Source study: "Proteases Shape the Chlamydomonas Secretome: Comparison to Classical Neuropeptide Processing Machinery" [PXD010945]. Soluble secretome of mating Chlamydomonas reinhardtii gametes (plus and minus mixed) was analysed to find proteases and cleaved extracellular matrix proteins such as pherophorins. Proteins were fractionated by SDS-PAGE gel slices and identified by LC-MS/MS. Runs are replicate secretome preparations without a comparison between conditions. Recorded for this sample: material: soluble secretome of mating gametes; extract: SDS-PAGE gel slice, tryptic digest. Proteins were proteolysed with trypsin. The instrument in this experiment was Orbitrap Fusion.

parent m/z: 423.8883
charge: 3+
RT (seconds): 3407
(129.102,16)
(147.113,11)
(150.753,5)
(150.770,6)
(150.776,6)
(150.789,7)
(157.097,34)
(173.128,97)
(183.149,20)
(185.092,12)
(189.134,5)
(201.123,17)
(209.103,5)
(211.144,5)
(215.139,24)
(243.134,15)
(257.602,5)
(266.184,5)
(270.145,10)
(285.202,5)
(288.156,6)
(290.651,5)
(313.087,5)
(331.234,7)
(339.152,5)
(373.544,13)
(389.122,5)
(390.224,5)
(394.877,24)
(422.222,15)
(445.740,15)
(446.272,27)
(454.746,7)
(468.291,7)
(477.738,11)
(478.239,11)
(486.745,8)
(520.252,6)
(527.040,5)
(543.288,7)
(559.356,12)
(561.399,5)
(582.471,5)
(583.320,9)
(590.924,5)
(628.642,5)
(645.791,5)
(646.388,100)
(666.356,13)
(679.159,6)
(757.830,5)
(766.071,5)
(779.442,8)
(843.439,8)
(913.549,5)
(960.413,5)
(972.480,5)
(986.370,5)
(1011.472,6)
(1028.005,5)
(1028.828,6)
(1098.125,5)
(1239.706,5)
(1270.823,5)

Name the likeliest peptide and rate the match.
{"SPLEIM(ox)DHALK": "confident, 99%"}

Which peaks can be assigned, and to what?
y(1) 147.11, y(3) 331.23, y(4) 468.29, y(5) 583.32, y(7) 843.44, y(7)^2+ 422.22, y(8) 972.48, y(8)^2+ 486.75, y(9)^2+ 543.29, y(10)^3+ 394.88, b(2) 185.09, y(1)-18 129.10, y(6)-64 666.36, y(7)-64 779.44, y(7)-64^2+ 390.22, y(8)-64^2+ 454.75, y(8)-18^2+ 477.74, a(2) 157.10, y(8)-18^2+ 13C 478.24